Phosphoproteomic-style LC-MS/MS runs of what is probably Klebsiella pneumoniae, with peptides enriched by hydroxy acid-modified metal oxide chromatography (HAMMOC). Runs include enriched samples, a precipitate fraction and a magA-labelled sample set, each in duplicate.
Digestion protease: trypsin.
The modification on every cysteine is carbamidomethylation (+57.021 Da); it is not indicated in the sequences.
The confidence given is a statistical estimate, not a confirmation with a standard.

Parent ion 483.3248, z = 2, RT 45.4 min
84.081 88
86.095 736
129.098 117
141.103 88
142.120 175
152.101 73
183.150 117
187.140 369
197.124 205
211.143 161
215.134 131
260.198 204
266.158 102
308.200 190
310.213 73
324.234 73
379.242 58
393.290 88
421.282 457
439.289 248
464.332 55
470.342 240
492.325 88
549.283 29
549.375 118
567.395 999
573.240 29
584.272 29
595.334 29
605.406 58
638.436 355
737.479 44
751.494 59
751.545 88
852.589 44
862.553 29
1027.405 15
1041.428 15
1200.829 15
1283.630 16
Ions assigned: y2 (260.20); y4 (470.34); y5 (567.40); y6 (638.44); y7 (751.49); y8 (852.59); b2 (215.13); b2-H2O (197.12); b3-H2O (310.21); a2 (187.14); PL-CO internal (183.15); PL internal (211.14); APP internal (266.16); PPL internal (308.20); PLL internal (324.23); IAPP internal (379.24); PPLL internal (421.28); Imm-K-NH3 (84.08); Imm-L/I (86.10)
Proposed peptides:
  LTIAPPLLK: 99%
Mods: none; Molecular formula: C47H84N10O11; Calculated monoisotopic mass: 964.6321 Da; Error: +3.0 ppm; Explained intensity: 76%; Observed mass: 964.635 Da; Residues whose order the peaks leave open: P6-L7, L8-K9